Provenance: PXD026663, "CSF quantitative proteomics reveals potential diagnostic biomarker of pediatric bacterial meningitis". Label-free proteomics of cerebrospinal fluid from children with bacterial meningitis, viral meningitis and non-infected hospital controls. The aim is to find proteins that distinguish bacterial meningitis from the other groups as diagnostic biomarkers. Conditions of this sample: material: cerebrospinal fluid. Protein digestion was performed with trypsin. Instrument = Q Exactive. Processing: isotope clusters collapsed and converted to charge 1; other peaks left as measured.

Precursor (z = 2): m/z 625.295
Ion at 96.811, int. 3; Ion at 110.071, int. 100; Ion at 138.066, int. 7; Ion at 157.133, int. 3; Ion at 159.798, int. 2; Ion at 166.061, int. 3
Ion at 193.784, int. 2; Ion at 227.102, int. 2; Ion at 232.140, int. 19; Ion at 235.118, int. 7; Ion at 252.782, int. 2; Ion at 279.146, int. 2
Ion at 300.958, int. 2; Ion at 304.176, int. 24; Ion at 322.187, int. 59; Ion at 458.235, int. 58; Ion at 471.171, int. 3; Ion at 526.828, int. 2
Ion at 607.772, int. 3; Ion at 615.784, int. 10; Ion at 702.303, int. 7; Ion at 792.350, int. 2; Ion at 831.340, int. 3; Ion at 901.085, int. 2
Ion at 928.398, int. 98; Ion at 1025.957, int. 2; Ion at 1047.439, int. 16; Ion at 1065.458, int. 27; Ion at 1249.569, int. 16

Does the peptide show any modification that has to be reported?
Negative.

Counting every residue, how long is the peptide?
Number of residues: 11.

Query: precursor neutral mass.
A neutral mass of 1248.575 Da follows from (m/z − 1.00728) × 2.

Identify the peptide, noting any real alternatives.
ALHPEEDPEGR
Confidence: very high

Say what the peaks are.
232.140 -> y2, 458.235 -> y4, 702.303 -> y6, 831.340 -> y7, 928.398 -> y8, 1065.458 -> y9, 322.187 -> b3, 792.350 -> b7, 1047.439 -> y9-18, 304.176 -> b3-18, 157.133 -> a2, 227.102 -> PE internal, 235.118 -> HP internal, 471.171 -> PEED internal, 110.071 -> H immonium